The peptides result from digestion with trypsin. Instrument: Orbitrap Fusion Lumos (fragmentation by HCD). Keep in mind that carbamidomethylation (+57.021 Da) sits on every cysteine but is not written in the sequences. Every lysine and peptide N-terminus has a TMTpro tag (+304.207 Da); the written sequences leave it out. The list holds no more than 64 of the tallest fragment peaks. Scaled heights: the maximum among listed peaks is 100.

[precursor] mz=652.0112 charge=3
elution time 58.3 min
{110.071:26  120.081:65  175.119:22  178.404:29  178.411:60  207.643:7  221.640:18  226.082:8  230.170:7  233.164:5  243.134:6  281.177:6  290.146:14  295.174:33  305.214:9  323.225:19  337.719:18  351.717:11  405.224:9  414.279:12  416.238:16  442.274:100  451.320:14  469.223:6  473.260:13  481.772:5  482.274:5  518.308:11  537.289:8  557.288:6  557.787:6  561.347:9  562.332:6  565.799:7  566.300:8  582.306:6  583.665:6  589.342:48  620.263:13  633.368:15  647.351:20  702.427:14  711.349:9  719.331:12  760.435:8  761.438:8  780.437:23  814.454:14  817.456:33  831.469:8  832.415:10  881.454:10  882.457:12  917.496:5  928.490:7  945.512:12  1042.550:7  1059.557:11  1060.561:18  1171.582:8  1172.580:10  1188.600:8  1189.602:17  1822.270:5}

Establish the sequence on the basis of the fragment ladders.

The precursor is at m/z 652.0112, its charge is 3+, and its neutral mass is 1953.012 Da.

y ladder as read from the C-terminus, with water plus a proton (19.018) as the base:
y1 175.119: +156.101 = R
y3 469.223: +294.104 = perhaps F + M(+15.99), or M + Y (order unknown)
y4 582.306: +113.083 = L/I
y5 711.349: +129.043 = E
y7 881.454: +170.105 = perhaps A + V, or G + L/I (order unknown)
From: last y ion; to: whole peptide (MH+); difference: 1072.57 = a gap (residues unknown)

b series, reading in from the N-terminus, initial value a proton (1.007):
b1 442.274: +441.267 = H with the terminal +304.21
b2 589.342: +147.068 = F
b3 702.427: +113.085 = L/I
b4 831.469: +129.042 = E
b5 945.512: +114.043 = N

Joining the ladders at b 945.512 and y 881.454: 128.06 = Q

These singly charged ions give only part of the sequence: HFLENQ{170.105}EL{294.104}R. L stands for leucine or isoleucine, which have the same mass.

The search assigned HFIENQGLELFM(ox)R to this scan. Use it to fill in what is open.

GL weighs 170.106, for the gap of 170.105.
FM(ox) weighs 294.104, for the gap of 294.104.
Calculated mass 1953.010 Da; observed 1953.012 Da.

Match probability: 0.99
Matched peaks:
- y1, 175.119
- y3, 469.223
- y4, 582.306
- y5, 711.349
- y7, 881.454
- b1, 442.274
- b1^2, 221.640
- b2, 589.342
- b2^2, 295.174
- b3, 702.427
- b3^2, 351.717
- b4, 831.469
- b4^2, 416.238
- b5, 945.512
- b5^2, 473.260
- b6^2, 537.289
- b7^2, 565.799
- y3-CH4SO, 405.224
- y4-CH4SO, 518.308
- y5-CH4SO, 647.351
- y6-CH4SO, 760.435
- y7-CH4SO, 817.456
- y9-CH4SO, 1059.557
- y10-CH4SO, 1188.600
- b5-NH3, 928.490
- b7-NH3^2, 557.288
- a1, 414.279
- a2, 561.347
- internal IE, 243.134
- immonium H, 110.071
- immonium F, 120.081
- intact tag, 305.214
- b7-NH3^2 13C, 557.787
- b7^2 13C, 566.300
- y7 13C, 882.457